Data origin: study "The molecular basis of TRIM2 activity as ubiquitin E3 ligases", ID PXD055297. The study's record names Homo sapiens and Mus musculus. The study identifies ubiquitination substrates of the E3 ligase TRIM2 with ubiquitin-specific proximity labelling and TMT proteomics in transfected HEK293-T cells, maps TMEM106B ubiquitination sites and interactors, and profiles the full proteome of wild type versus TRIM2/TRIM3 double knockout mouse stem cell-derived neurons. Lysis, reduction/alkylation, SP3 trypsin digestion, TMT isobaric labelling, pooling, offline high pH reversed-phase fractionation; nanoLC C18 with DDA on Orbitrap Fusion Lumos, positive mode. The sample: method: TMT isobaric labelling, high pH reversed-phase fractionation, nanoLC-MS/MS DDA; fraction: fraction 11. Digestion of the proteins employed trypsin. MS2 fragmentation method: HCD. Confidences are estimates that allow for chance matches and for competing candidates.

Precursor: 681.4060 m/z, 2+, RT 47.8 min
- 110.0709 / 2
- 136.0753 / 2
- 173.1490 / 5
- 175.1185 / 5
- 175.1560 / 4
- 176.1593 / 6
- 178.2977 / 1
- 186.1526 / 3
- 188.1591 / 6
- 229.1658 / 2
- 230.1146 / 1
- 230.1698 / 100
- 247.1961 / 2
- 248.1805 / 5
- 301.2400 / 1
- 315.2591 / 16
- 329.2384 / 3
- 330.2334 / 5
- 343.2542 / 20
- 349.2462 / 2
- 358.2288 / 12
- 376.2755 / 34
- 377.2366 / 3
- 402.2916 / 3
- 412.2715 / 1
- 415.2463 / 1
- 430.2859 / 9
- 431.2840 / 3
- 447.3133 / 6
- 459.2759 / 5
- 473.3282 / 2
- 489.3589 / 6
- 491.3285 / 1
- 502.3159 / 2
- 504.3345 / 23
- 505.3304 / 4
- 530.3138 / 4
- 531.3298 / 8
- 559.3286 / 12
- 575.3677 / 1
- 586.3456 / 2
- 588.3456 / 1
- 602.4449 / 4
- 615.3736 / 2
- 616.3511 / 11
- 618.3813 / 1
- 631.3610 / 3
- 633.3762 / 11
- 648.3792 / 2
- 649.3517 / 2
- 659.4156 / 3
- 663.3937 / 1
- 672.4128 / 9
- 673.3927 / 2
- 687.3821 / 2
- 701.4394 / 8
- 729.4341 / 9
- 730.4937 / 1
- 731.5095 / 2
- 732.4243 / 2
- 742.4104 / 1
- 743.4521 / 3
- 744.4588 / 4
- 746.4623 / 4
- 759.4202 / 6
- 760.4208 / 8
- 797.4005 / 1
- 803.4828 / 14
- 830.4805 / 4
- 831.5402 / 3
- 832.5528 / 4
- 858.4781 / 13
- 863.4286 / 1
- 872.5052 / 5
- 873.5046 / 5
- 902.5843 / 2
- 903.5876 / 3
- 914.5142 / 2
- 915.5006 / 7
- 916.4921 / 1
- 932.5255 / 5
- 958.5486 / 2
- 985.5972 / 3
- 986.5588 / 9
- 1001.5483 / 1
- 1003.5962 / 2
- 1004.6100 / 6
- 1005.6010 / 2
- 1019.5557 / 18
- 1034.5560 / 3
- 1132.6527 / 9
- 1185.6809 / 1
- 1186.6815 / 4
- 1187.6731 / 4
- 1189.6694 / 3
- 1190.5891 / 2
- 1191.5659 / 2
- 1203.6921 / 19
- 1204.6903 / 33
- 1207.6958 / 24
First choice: [+229.1629]-LSEGLEGAK[+229.1629]
Probability correct: 0.99
Formula: C54[13C]8H106N12[15N]2O19
Theoretical neutral mass: 1360.7968 Da
Share of listed intensity explained: 52%
Protein: Nondiscriminating glutamyl-tRNA synthetase EARS2, mitochondrial (Ears2, Q9CXJ1)
Residues: 472-480
Precursor neutral mass: 1360.797 Da
Order taken from the database: none
What each peak is: y1 376.2755, y2 447.3133, y3 504.3345, y4 633.3762, y5 746.4623, y6 803.4828, y7 932.5255, y8 1019.5557, b1 343.2542, b2 430.2859, b3 559.3286, b4 616.3511, b5 729.4341, b6 858.4781, b7 915.5006, y7-H2O 914.5142, y8-H2O 1001.5483, b2-H2O 412.2715, a1 315.2591, a2 402.2916, a3 531.3298, a5 701.4394, a6 830.4805, tag ion 230.1698
Likely co-fragmented peptide: [+229.1629]-QTATQLLK[+229.1629] [z=2] - b2 459.2759, y2 489.3589, b3 530.3138, y3 602.4449, b4 631.3610, b5 759.4202, b6 872.5052, y6 902.5843